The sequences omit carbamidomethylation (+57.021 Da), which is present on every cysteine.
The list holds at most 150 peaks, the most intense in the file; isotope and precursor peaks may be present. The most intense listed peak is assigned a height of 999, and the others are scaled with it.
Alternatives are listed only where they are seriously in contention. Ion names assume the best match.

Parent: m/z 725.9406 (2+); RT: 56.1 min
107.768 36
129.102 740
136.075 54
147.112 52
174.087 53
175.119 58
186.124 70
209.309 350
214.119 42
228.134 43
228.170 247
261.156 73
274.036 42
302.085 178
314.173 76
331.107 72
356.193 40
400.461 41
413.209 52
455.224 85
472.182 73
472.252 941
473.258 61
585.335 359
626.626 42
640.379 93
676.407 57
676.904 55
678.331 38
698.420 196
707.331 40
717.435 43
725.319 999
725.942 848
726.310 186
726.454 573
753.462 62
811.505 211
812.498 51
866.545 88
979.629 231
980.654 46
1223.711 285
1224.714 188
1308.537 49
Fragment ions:
147.112,y(1)
261.156,y(2)
472.252,y(4)
585.335,y(5)
698.420,y(6)
811.505,y(7)
1223.711,y(11)
676.407,y(12)++
228.170,b(2)
640.379,b(6)
753.462,b(7)
866.545,b(8)
979.629,b(9)
129.102,y(1)-H2O
455.224,y(4)-NH3
725.942,p++
186.124,NV-CO internal
214.119,NV internal
473.258,y(4) 13C
676.904,y(12)++ 13C
1224.714,y(11) 13C
Call: VKAQNVIILPNNK 0.99
Precursor error: -0.1 ppm; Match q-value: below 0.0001; Protein match: DhaL domain-containing protein (BSQ49_07610, A0A3S6QSD2); Protein's organism: Liquorilactobacillus hordei

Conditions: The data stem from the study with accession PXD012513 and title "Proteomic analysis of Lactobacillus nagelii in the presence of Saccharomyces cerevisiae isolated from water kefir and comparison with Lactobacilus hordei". Sample conditions: organism: Liquorilactobacillus hordei; strain: TMW 1.1822; material: whole culture cells; treatment: none (single culture); time: 10 hour; medium: water kefir medium. Protease for the digest: trypsin. Instrument: Q Exactive HF (fragmentation by HCD).